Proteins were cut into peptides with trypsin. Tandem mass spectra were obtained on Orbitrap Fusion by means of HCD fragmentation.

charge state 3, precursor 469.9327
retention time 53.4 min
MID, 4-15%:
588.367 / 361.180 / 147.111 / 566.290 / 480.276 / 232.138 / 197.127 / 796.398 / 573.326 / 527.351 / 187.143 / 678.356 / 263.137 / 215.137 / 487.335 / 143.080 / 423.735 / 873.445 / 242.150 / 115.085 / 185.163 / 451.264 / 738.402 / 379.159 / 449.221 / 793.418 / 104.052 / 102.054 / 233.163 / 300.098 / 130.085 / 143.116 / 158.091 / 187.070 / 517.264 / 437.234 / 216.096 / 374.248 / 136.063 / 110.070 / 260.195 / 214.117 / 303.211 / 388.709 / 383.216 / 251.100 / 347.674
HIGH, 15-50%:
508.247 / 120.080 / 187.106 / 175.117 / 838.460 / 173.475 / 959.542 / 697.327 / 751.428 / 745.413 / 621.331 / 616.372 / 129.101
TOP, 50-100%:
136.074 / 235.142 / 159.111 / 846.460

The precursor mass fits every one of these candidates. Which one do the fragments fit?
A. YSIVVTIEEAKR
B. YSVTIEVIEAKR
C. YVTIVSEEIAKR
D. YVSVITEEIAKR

(D)
Matched b and y fragment ions: 7 for A, 5 for B, 8 for C and 12 for D.

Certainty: almost certain, 99%
Fragment ions:
imm(E): 102.05
imm(Y): 136.07
y1-NH3: 158.09
y1: 175.12
a2: 235.14
b2: 263.14
y2: 303.21
y3: 374.25
y7 2+: 423.74
y8 2+: 480.28
y4: 487.34
y10 2+: 573.33
y5: 616.37
y6: 745.41
y7: 846.46
y8: 959.54